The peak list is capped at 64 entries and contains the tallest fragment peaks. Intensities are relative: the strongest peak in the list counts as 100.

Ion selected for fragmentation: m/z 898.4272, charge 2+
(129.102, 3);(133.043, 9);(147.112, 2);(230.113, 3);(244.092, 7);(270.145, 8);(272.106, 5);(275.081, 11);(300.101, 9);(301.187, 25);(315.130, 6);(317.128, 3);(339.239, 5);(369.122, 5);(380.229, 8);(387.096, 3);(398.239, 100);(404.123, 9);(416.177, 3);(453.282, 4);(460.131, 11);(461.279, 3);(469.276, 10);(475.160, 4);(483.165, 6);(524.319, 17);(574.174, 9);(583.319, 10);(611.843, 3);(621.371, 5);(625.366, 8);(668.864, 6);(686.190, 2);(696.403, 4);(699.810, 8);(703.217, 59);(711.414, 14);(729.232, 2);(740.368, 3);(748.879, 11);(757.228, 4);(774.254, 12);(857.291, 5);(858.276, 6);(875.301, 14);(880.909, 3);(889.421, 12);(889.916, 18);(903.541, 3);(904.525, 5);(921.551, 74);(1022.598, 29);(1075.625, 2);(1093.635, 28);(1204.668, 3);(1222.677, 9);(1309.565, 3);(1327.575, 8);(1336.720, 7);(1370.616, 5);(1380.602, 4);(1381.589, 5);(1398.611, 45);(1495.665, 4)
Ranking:
1. C[+39.9949]GVC[+57.0215]NEATPIKNAPPGK (confidence 70%)
2. another sequence or form (confidence 30%)
Explained peaks: y1-H2O at 129.102, immonium C(cam) at 133.043, y1 at 147.112, int(NE) at 244.092, int(ATP) at 270.145, a3 at 272.106, int(C[+57.0215]N) at 275.081, b3 at 300.101, y3 at 301.187, int(NEA) at 315.130, int(GVC[+57.0215]) at 317.128, int(PIK) at 339.239, y4-H2O at 380.229, y4 at 398.239, int(C[+57.0215]NE) at 404.123, int(NEAT) at 416.177, int(PIKN) at 453.282, b4 at 460.131, y9 2+ at 461.279, y5 at 469.276, int(C[+57.0215]NEA) at 475.160, int(PIKNA) at 524.319, b5 at 574.174, y6 at 583.319, y12 2+ at 611.843, int(PIKNAP) at 621.371, y13 2+ at 668.864, b6-NH3 at 686.190, b13 2+ at 699.810, b6 at 703.217, y7 at 711.414, y14-NH3 2+ at 740.368, y14 2+ at 748.879, b7-NH3 at 757.228, b7 at 774.254, b8-H2O at 857.291, b8-NH3 at 858.276, b8 at 875.301, prec-H2O 2+ at 889.421, prec-NH3 2+ at 889.916, y9-NH3 at 904.525, y9 at 921.551, y10 at 1022.598, y11-H2O at 1075.625, y11 at 1093.635, y12-H2O at 1204.668, y12 at 1222.677, b12-H2O at 1309.565, b12 at 1327.575, y13 at 1336.720, a13 at 1370.616, b13-H2O at 1380.602, b13-NH3 at 1381.589, b13 at 1398.611, b14 at 1495.665

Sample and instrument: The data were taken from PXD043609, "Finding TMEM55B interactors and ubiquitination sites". Sample species: Homo sapiens. Conditions of this sample: strain: U2OS; material: cells; genotype: overexpression of TMEM55B-GFP; extract: GFP immunoprecipitation, gel bands. Digest: trypsin. The instrument in this experiment was Orbitrap Fusion Lumos; ions were fragmented by HCD.